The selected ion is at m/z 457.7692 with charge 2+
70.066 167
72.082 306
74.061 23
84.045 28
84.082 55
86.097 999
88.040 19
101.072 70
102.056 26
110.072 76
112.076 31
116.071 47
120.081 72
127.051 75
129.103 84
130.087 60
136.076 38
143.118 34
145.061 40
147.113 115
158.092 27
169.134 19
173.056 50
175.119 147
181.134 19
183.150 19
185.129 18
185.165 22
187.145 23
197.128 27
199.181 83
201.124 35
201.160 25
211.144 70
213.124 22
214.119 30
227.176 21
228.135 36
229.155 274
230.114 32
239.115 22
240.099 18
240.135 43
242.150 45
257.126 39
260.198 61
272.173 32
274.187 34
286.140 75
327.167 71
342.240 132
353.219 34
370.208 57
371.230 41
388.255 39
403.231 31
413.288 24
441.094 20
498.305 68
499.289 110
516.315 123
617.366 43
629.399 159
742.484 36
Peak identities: {"y1+ +K": 147.113, "y2+ +I": 260.198, "y3+ +Q": 388.255, "y4+ +Q": 516.315, "y5+ +L": 629.399, "y6+ +L": 742.484, "b2+ +GD": 173.056, "b3+ +L": 286.140, "y1-H2O+": 129.103, "y1-NH3+": 130.087, "y3-NH3+": 371.230, "y4-H2O+": 498.305, "y4-NH3+": 499.289, "a2+": 145.061, "int(LL-CO)": 199.181, "int(LL)": 227.176, "int(LQ)": 242.150, "int(QQ)": 257.126, "int(LQQ)": 370.208, "imm(Q-NH3)": 84.045, "imm(K-NH3)": 84.082, "imm(L/I)": 86.097, "imm(D)": 88.040, "imm(Q)": 101.072}
Peptide: GDLLQQIK
Confidence: high, 99%
Molecular formula: C40H71N11O13; Calculated mass: 913.5233 Da; Error: +0.6 ppm; Explained intensity: 52%; Bond coverage: 6 of 7; Source protein: Orotate phosphoribosyltransferase (pyrE, A0ABY3Z2V2); Protein's organism: Streptomyces rimosus; Precursor neutral mass: 913.524 Da; Order not fixed by the main ion series: G1-D2

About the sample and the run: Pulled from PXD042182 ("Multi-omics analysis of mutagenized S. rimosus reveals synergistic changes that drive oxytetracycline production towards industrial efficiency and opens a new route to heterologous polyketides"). Sample origin: Streptomyces rimosus subsp. rimosus. Recorded for this sample: material: cells. The digestion used trypsin. Analysis was carried out on Q Exactive HF. Fragment m/z values are singly charged equivalents where a charge could be assigned, and as recorded otherwise.